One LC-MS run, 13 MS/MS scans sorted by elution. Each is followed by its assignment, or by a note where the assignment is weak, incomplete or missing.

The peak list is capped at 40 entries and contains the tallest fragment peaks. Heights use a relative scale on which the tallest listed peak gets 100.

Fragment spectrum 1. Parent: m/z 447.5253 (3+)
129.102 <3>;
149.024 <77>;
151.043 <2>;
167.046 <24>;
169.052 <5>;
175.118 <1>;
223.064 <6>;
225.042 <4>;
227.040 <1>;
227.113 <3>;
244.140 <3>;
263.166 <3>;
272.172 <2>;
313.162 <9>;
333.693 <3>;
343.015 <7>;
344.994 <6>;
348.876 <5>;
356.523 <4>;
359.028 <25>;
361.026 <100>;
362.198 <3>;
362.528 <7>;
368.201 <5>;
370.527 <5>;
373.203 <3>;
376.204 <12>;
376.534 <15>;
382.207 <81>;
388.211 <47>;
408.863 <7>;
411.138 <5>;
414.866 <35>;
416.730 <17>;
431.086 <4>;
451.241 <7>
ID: SRS[+79.9663]PS[+79.9663]HTRPR
Chance of being right: 0.90
Could also be: SRS[+79.9663]PSHT[+79.9663]RPR 0.10
The site of the modification is ambiguous.
Peak assignments for the first candidate: 175.12 -> y1, 227.11 -> b2-NH3, 244.14 -> b2, 272.17 -> y2, 313.16 -> b3-H3PO4, 333.69 -> y5(2+), 368.20 -> y6-H3PO4(2+), 411.14 -> b3, 414.87 -> precursor-H3PO4(3+), 416.73 -> y7-H3PO4(2+)

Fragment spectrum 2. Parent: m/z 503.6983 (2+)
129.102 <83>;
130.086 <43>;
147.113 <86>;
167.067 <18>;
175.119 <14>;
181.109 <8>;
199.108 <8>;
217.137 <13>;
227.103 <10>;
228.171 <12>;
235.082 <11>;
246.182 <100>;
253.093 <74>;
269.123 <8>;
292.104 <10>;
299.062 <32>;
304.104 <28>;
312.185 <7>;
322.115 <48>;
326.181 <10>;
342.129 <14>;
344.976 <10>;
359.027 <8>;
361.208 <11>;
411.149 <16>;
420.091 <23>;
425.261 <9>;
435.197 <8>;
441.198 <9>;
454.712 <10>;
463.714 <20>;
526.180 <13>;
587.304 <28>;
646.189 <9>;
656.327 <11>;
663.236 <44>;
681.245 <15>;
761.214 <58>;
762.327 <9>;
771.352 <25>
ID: HDS[+79.9663]PEDVK
Chance of being right: 0.99
Could also be: none
Peak assignments: 129.10 -> y1-H2O, 130.09 -> y1-NH3, 147.11 -> y1, 199.11 -> PE-CO internal, 227.10 -> PE internal, 228.17 -> y2-H2O, 235.08 -> b2-H2O, 246.18 -> y2, 253.09 -> b2, 322.12 -> b3-H3PO4, 342.13 -> PED internal, 361.21 -> y3, 420.09 -> b3, 441.20 -> PEDV internal, 454.71 -> precursor-H3PO4(2+), 587.30 -> y5, 646.19 -> b5, 656.33 -> y6-H3PO4, 663.24 -> b6-H3PO4, 761.21 -> b6, 771.35 -> y7-H3PO4

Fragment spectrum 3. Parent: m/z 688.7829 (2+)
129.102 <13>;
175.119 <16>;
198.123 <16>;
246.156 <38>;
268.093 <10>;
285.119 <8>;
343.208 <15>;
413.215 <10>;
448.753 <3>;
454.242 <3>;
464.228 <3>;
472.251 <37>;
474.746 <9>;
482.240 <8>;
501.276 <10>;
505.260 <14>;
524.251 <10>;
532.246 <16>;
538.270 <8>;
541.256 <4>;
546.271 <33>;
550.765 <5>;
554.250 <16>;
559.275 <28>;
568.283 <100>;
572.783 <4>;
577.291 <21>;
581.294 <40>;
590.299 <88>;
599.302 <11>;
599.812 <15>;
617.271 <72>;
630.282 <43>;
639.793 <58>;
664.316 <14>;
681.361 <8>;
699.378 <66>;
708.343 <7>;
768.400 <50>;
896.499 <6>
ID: S[+79.9663]QSKS[+79.9663]PTGTPAR
Chance of being right: 0.75
Could also be: SQS[+79.9663]KS[+79.9663]PTGTPAR 0.20
The site of the modification is ambiguous.
Peak assignments for the first candidate: 175.12 -> y1, 246.16 -> y2, 285.12 -> b3-H3PO4, 343.21 -> y3, 413.22 -> b4-H3PO4, 448.75 -> y9-H3PO4(2+), 501.28 -> y5, 532.25 -> y10-H2O(2+), 541.26 -> y10(2+), 639.79 -> precursor-H3PO4(2+), 681.36 -> y7-H2O, 699.38 -> y7, 768.40 -> y8-H3PO4, 896.50 -> y9-H3PO4

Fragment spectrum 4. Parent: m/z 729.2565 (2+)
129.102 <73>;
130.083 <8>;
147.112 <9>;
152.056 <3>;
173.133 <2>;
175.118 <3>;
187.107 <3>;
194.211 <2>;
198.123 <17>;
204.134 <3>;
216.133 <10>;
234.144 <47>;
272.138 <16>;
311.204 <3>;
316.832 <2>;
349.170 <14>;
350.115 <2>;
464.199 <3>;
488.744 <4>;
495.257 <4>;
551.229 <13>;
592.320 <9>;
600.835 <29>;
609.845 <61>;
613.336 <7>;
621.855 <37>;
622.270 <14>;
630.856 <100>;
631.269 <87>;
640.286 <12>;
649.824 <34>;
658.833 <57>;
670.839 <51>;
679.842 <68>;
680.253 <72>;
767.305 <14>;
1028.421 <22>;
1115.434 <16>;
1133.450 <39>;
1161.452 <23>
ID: KS[+79.9663]LS[+79.9663]DSESDDSK
Chance of being right: 0.98
Could also be: none
Peak assignments: 129.10 -> y1-H2O, 147.11 -> y1, 198.12 -> b2-H3PO4, 216.13 -> y2-H2O, 234.14 -> y2, 311.20 -> b3-H3PO4, 349.17 -> y3, 464.20 -> y4, 551.23 -> y5, 767.31 -> y7

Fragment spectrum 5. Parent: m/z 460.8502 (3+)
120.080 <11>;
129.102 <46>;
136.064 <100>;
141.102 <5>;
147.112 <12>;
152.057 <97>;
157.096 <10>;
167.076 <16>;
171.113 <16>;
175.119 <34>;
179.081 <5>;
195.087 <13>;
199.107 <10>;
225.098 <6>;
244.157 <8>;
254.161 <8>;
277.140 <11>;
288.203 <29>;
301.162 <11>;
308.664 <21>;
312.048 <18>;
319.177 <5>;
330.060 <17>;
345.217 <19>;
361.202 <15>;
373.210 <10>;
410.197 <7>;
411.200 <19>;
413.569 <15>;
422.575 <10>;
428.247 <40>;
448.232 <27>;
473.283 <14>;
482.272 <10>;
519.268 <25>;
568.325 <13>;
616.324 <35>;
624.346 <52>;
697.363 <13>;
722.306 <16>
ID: GHS[+79.9663]SDSNPAIC[+57.0215]R
Chance of being right: 0.30
Could also be: GHSSDS[+79.9663]NPAIC[+57.0215]R 0.30; GHSS[+79.9663]DSNPAIC[+57.0215]R 0.25
The site of the modification is ambiguous.
Peak assignments for the first candidate: 175.12 -> y1, 195.09 -> b2, 308.66 -> y5(2+), 448.23 -> y3, 519.27 -> y4, 616.32 -> y5

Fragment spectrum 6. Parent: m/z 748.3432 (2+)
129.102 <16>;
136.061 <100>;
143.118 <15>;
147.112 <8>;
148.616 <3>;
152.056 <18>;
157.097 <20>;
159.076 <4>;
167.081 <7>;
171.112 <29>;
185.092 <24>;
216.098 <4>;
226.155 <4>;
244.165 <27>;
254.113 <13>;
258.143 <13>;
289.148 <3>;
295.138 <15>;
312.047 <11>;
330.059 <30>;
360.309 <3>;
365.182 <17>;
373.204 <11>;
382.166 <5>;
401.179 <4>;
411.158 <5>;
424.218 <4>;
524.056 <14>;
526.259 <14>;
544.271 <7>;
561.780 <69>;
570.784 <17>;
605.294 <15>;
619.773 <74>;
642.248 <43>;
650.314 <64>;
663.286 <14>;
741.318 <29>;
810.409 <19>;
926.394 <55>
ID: VASPSQGQVGSSS[+79.9663]PK
Chance of being right: 0.95
Could also be: none
Peak assignments: 129.10 -> y1-H2O, 143.12 -> a2, 147.11 -> y1, 157.10 -> VG internal, 159.08 -> AS internal, 167.08 -> SP-H2O internal, 171.11 -> b2, 185.09 -> SP internal, 216.10 -> SQ internal, 226.16 -> y2-H2O, 244.17 -> y2, 258.14 -> b3, 401.18 -> SQGQ internal, 411.16 -> y3, 424.22 -> b5-H2O, 544.27 -> y6-H3PO4, 570.78 -> y12-H3PO4(2+), 619.77 -> y12(2+), 642.25 -> y6, 663.29 -> y13(2+), 741.32 -> y7, 926.39 -> y9

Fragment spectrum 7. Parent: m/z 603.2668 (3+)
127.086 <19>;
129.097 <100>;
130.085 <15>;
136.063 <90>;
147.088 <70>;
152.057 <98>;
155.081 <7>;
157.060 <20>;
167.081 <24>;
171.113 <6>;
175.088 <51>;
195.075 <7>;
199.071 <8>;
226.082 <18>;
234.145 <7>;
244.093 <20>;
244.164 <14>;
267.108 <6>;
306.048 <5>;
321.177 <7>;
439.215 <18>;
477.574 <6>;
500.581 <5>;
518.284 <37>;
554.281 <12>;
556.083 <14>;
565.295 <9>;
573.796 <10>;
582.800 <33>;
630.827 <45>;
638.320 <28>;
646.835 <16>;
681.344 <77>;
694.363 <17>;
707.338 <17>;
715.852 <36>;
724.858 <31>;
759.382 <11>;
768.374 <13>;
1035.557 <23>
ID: SSSSS[+79.9663]QESLNRPFSSK
Chance of being right: 0.95
Could also be: none
Peak assignments: 130.09 -> y1-NH3, 157.06 -> b2-H2O, 234.15 -> y2, 244.09 -> b3-H2O, 321.18 -> y3, 518.28 -> y9(2+), 565.30 -> y5, 573.80 -> y10-H2O(2+), 582.80 -> y10(2+), 638.32 -> y11-NH3(2+), 646.84 -> y11(2+), 681.34 -> y12-H3PO4(2+), 724.86 -> y13-H3PO4(2+), 768.37 -> y14-H3PO4(2+), 1035.56 -> y9

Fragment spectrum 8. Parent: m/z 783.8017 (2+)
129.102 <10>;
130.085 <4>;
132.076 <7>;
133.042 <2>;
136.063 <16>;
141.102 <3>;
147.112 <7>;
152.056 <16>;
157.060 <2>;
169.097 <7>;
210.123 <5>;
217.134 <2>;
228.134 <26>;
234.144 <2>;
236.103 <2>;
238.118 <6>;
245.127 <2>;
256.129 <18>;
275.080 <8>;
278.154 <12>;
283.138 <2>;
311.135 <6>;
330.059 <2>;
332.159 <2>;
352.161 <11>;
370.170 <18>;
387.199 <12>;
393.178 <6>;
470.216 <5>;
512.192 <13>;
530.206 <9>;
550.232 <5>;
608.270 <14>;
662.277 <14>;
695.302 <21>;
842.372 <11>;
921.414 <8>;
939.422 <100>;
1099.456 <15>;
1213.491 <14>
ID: SS[+79.9663]VNC[+57.0215]PFSSQDMK
Chance of being right: 0.70
Could also be: S[+79.9663]SVNC[+57.0215]PFSSQDMK 0.25
The site of the modification is ambiguous.
Peak assignments for the first candidate: 129.10 -> y1-H2O, 130.09 -> y1-NH3, 133.04 -> imm. C(cam), 147.11 -> y1, 157.06 -> b2-H3PO4, 217.13 -> PF-CO internal, 245.13 -> PF internal, 256.13 -> b3-H3PO4, 275.08 -> NC[+57.0215] internal, 278.15 -> y2, 332.16 -> PFS internal, 370.17 -> b4-H3PO4, 393.18 -> y3, 470.22 -> y8(2+), 530.21 -> b5-H3PO4, 550.23 -> y9(2+), 608.27 -> y5, 662.28 -> PFSSQD internal, 695.30 -> y6, 842.37 -> y7, 921.41 -> y8-H2O, 939.42 -> y8, 1099.46 -> y9, 1213.49 -> y10

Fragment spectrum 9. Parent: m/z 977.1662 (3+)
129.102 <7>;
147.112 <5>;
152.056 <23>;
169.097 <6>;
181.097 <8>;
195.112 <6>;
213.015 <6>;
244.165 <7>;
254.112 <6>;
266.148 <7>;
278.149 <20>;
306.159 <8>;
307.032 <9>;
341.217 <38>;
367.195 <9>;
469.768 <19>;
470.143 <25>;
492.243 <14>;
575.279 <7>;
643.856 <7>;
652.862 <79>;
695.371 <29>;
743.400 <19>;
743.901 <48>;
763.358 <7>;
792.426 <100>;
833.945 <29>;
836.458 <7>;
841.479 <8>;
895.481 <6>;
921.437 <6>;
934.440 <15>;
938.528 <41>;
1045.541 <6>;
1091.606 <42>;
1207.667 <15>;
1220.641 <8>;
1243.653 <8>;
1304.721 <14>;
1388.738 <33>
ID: SAAPSS[+79.9663]PGSPRPALPATPPATPPAASPSALK
Chance of being right: 0.25
Could also be: SAAPSSPGS[+79.9663]PRPALPATPPATPPAASPSALK 0.15; S[+79.9663]AAPSSPGSPRPALPATPPATPPAASPSALK 0.10; SAAPS[+79.9663]SPGSPRPALPATPPATPPAASPSALK 0.10
The site of the modification is ambiguous.
Peak assignments for the first candidate: 129.10 -> y1-H2O, 147.11 -> y1, 266.15 -> PPA internal, 367.20 -> PATP internal, 469.77 -> y10(2+), 643.86 -> y14-H2O(2+), 652.86 -> y14(2+), 841.48 -> y9, 938.53 -> y10, 1207.67 -> y13, 1304.72 -> y14, 1388.74 -> y15-NH3

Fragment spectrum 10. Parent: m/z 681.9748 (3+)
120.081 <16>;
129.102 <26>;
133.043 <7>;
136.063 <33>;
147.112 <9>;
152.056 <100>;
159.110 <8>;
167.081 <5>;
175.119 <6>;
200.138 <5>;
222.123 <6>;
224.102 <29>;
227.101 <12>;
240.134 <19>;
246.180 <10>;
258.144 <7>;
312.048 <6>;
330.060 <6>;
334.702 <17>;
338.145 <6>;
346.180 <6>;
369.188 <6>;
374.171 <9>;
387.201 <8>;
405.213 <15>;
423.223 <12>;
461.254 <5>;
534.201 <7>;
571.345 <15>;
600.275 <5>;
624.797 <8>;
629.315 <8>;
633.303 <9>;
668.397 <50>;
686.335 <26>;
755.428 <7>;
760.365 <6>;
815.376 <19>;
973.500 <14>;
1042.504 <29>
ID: EKFPEFC[+57.0215]SS[+79.9663]PSPPVEVK
Chance of being right: 0.95
Could also be: none
Peak assignments: 120.08 -> imm. F, 129.10 -> y1-H2O, 133.04 -> imm. C(cam), 147.11 -> y1, 240.13 -> b2-H2O, 246.18 -> y2, 258.14 -> b2, 334.70 -> y6(2+), 374.17 -> FPE internal, 387.20 -> b3-H2O, 405.21 -> b3, 423.22 -> PPVE internal, 461.25 -> y9-H3PO4(2+), 534.20 -> PEFC[+57.0215] internal, 571.35 -> y5, 668.40 -> y6, 755.43 -> y7, 760.37 -> b6-H2O

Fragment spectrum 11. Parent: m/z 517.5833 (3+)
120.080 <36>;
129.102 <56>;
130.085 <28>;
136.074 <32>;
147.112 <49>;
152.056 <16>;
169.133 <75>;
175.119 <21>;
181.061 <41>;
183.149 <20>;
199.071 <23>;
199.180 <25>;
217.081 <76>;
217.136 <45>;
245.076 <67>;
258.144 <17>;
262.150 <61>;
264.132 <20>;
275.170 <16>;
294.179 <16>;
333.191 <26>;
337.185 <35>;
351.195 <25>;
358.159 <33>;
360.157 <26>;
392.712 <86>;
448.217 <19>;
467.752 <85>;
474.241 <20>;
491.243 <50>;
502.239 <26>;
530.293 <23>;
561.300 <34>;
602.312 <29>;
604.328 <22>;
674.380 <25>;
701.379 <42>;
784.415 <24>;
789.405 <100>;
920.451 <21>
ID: DEILPTT[+79.9663]PISEQK
Chance of being right: 0.98
Could also be: none
Peak assignments: 129.10 -> y1-H2O, 130.09 -> y1-NH3, 147.11 -> y1, 217.08 -> a2, 245.08 -> b2, 258.14 -> y2-NH3, 275.17 -> y2, 351.20 -> y6(2+), 358.16 -> b3, 392.71 -> y7-H3PO4(2+), 491.24 -> y4, 604.33 -> y5, 701.38 -> y6, 784.42 -> y7-H3PO4

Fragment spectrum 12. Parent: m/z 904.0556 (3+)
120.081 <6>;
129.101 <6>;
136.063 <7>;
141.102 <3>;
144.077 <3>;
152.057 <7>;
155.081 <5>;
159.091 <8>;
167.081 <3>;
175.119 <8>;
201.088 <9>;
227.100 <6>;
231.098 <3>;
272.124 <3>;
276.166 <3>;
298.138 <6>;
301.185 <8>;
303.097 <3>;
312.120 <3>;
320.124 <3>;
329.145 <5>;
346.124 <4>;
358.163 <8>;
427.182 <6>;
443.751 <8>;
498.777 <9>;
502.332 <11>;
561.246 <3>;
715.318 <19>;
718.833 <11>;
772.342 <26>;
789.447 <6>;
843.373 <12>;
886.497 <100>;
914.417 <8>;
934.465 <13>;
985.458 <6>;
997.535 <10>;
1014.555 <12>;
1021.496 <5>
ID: ESDMEHS[+79.9663]PSATEDSLQPATDLLTR
Chance of being right: 0.50
Could also be: ES[+79.9663]DMEHSPSATEDSLQPATDLLTR 0.10; ESDMEHSPS[+79.9663]ATEDSLQPATDLLTR 0.10; ESDMEHSPSATEDS[+79.9663]LQPATDLLTR 0.10
The site of the modification is ambiguous.
Peak assignments for the first candidate: 175.12 -> y1, 231.10 -> TE internal, 276.17 -> y2, 346.12 -> TED internal, 443.75 -> y8(2+), 498.78 -> y9-H2O(2+), 502.33 -> y4, 789.45 -> y7, 886.50 -> y8, 997.54 -> y9-NH3, 1014.56 -> y9

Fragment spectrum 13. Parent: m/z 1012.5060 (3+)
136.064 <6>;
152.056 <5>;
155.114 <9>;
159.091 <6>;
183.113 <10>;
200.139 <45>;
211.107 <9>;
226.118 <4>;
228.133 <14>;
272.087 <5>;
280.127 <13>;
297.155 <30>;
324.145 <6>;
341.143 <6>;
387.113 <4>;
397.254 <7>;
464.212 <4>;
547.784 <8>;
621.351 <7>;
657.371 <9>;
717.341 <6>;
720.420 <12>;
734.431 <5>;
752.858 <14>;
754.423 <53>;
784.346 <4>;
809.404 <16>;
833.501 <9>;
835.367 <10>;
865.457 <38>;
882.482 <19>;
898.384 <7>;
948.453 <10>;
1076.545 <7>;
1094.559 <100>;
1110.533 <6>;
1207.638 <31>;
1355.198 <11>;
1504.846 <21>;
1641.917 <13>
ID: NLS[+79.9663]SDDANVLVWHALLLPDQPPYHLK
Chance of being right: 0.80
Could also be: NLSS[+79.9663]DDANVLVWHALLLPDQPPYHLK 0.20
The site of the modification is ambiguous.
Peak assignments for the first candidate: 159.09 -> imm. W, 200.14 -> a2, 211.11 -> b2-NH3, 226.12 -> QP internal, 228.13 -> b2, 297.16 -> b3-H3PO4, 324.15 -> WH internal, 341.14 -> PDQ internal, 397.25 -> y3, 547.78 -> y9(2+), 657.37 -> y5, 717.34 -> b13-H3PO4(2+), 752.86 -> b14-H3PO4(2+), 754.42 -> y6, 809.40 -> b15-H3PO4(2+), 865.46 -> y7-NH3, 882.48 -> y7, 898.38 -> b9-H3PO4, 1076.55 -> y9-H2O, 1094.56 -> y9, 1110.53 -> b11-H3PO4, 1207.64 -> y10, 1504.85 -> y13, 1641.92 -> y14

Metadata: The sample comes from Homo sapiens. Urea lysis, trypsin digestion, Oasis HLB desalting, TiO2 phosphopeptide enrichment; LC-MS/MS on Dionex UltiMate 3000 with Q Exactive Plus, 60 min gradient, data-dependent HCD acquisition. Experimental condition: material: cancer cell line. The proteins underwent trypsin digestion. Acquisition was done on Q Exactive Plus.